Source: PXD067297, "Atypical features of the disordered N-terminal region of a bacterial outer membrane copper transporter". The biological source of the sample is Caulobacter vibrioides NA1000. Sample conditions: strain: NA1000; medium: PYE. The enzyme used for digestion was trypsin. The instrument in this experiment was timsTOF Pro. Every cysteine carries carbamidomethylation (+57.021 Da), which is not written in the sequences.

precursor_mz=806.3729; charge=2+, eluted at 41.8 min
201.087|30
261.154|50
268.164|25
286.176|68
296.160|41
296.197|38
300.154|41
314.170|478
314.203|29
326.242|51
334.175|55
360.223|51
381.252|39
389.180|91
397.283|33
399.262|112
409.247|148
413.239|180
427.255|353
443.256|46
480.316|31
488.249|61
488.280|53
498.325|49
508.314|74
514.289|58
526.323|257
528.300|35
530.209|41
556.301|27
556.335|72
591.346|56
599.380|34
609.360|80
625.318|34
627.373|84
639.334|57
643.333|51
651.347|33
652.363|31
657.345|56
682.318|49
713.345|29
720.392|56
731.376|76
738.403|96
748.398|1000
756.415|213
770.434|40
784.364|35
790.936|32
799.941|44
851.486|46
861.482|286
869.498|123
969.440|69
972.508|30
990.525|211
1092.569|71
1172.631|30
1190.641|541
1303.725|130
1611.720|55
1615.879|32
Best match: ADLDDIWTYSEQR (probable, 90%)
PTMs: none
Theoretical neutral mass: 1610.7213 Da
Matched intensity: 4%
Bond coverage: 5 of 12
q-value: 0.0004
Species: Caulobacter vibrioides
Observed mass: 1610.731 Da
Order taken from the database: A1-D2, W7-T8, Y9-R13
Fragment ions:
m/z 682.318: y5
m/z 969.440: y7 +WT
m/z 713.345: y11++
m/z 300.154: b3 +ADL
m/z 530.209: b5 +DD
m/z 1611.720: parent